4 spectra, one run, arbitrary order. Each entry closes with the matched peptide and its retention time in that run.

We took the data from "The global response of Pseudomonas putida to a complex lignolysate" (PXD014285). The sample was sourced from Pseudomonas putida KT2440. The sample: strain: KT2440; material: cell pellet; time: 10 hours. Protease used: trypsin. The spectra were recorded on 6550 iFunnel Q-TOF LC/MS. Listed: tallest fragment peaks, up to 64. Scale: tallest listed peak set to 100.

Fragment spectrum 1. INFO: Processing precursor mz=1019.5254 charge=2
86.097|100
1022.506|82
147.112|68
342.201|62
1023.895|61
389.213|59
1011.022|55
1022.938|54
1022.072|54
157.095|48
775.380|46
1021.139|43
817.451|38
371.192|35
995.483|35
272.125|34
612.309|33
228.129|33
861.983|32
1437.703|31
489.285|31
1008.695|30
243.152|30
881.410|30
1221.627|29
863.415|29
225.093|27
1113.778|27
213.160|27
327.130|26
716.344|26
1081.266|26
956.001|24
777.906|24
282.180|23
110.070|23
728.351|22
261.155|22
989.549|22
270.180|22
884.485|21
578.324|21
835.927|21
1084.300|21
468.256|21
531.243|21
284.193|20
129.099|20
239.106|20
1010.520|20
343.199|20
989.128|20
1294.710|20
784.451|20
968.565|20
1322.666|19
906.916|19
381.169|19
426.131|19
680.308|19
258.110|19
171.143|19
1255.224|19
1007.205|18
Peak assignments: 86.097: imm L/I, 110.070: imm H, 147.112: y1+, 157.095: b2+, 261.155: y2+, 272.125: b3+, 342.201: int(VLE), 343.199: a4+, 371.192: b4+, 389.213: y3+, 777.906: y13++, 817.451: y7+, 863.415: b8-H2O+, 881.410: b8+, 1010.520: prec-H2O++, 1011.022: prec-NH3++, 1221.627: b11+, 1294.710: y11+, 1322.666: b12+, 1437.703: b13+
Top hit: GVDVLEMHNLLTDIVQNK
Conf.: almost certain, 99%
tR = 57.1 min

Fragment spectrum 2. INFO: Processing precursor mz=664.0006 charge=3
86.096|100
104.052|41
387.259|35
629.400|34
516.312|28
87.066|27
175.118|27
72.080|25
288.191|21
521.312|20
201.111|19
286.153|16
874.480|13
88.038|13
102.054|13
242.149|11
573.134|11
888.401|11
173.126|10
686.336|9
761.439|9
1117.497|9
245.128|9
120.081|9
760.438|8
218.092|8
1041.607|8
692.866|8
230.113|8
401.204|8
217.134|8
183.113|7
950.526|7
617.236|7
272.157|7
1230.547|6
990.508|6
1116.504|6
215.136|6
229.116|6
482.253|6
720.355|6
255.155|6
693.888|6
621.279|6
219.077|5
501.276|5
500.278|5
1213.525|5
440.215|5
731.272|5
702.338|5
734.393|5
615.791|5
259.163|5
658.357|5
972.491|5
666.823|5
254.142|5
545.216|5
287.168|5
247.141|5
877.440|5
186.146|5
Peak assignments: 72.080: imm V, 86.096: imm L/I, 88.038: imm D, 102.054: imm E, 104.052: imm M, 173.126: a2+, 175.118: y1+, 183.113: b2-H2O+, 272.157: b3+, 401.204: b4+, 482.253: b5-H2O+, 500.278: b5+, 516.312: y4+, 629.400: y5+, 686.336: b7+, 760.438: y6+, 874.480: y7+, 888.401: b9+, 972.491: y8-NH3+, 1116.504: b11+, 1213.525: b12-NH3+, 1230.547: b12+
Top hit: LSAEVADSDLDNMLEVLR
Conf.: highly likely, 90%
tR = 54.4 min

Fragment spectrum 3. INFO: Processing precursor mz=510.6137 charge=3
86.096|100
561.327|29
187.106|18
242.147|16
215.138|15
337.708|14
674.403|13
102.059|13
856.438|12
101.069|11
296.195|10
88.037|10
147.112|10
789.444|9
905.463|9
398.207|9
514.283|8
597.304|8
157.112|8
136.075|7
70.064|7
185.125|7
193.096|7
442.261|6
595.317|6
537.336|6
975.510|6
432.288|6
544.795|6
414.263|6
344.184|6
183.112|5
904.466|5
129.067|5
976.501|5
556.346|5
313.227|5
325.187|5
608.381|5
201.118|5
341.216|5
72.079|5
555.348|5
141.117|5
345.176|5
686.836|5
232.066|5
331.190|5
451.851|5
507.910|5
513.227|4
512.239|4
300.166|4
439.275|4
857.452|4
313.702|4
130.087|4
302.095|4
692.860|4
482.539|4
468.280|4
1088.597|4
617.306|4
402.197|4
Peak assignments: 72.079: imm V, 86.096: imm L/I, 129.067: b2+, 130.087: y1-NH3+, 147.112: y1+, 215.138: int(TL), 242.147: b3+, 337.708: y6++, 341.216: b4+, 414.263: y4-H2O+, 432.288: y4+, 442.261: b5+, 537.336: b6-H2O+, 544.795: y10++, 555.348: b6+, 561.327: y5+, 595.317: y11++, 608.381: b7-H2O+, 674.403: y6+, 789.444: y7+, 856.438: b9+, 904.466: y8+, 975.510: y9+, 1088.597: y10+
Top hit: GAIVTLADDIEATLK
Conf.: highly likely, 95%
tR = 52.4 min

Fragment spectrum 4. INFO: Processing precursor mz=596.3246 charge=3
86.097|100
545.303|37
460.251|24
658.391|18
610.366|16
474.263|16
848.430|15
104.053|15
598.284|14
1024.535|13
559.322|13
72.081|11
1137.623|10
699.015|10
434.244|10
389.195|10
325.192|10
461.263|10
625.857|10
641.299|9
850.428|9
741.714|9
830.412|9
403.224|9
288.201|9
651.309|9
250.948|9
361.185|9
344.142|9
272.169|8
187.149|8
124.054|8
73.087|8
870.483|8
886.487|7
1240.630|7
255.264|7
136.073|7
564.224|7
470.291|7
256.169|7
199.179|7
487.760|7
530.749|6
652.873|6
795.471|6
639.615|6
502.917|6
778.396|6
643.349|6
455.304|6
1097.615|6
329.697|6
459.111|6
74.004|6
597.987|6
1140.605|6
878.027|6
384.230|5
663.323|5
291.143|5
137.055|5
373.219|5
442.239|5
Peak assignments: 72.081: imm V, 86.097: imm L/I, 104.053: imm M, 256.169: b3+, 288.201: y2+, 384.230: b5+, 389.195: y7++, 403.224: y3+, 442.239: y4-H2O+, 460.251: y4+, 559.322: y5+, 830.412: y8-H2O+, 848.430: y8+, 1097.615: b12+
Top hit: ALAGAVLETLASMVGDLR
Conf.: almost certain, 99%
tR = 90.3 min